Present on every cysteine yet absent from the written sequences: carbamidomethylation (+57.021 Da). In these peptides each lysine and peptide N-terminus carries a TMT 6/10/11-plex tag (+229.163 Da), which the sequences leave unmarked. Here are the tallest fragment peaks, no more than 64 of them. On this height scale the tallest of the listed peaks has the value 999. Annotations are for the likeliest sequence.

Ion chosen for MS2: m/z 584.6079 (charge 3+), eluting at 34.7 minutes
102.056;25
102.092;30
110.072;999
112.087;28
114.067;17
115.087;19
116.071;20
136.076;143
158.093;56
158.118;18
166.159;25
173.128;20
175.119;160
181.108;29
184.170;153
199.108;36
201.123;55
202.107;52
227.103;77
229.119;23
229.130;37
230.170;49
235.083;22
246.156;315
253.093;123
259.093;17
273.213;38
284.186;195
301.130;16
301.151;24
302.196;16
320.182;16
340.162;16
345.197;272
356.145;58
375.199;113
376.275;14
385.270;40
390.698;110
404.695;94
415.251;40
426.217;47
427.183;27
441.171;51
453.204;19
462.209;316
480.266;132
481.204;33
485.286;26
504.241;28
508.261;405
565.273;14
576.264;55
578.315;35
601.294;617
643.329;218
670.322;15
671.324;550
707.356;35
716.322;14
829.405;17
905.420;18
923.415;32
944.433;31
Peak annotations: 102.056 Imm-E, 110.072 Imm-H, 112.087 Imm-R-NH3, 136.076 Imm-Y, 158.093 y1-NH3, 175.119 y1, 199.108 int. PE-CO, 201.123 int. DL-CO, 227.103 int. PE, 229.119 int. DL, 229.130 y2-NH3, 230.170 tag ion, 246.156 y2, 253.093 int. HD, 259.093 int. EE, 301.130 int. YH, 301.151 y5^2+, 345.197 b1, 356.145 int. PEE, 375.199 y3, 404.695 b4^2+, 427.183 int. PEEA, 453.204 b5-H2O^2+, 462.209 b5^2+, 480.266 a2, 481.204 int. HDLD, 504.241 y4, 508.261 b2, 576.264 b7^2+, 601.294 y5, 643.329 a3, 671.324 b3, 716.322 y6, 829.405 y7, 923.415 b5, 944.433 y8
Rank 1: DYYHDLDPEEAR
How sure: 99%
Modified residues: only the fixed ones
Precursor error: +1.0 ppm
Share of listed intensity explained: 82%
Bonds covered: 11 of 11
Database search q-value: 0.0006
Source protein: Heat shock 70 kDa protein 12B (Hspa12b, Q9CZJ2)
Neutral mass: 1750.802 Da
Stretches of unproven order: none

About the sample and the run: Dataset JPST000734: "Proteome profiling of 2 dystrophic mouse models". Species of origin: Mus musculus. The protease here was trypsin. Instrument: Q Exactive; fragmentation: HCD.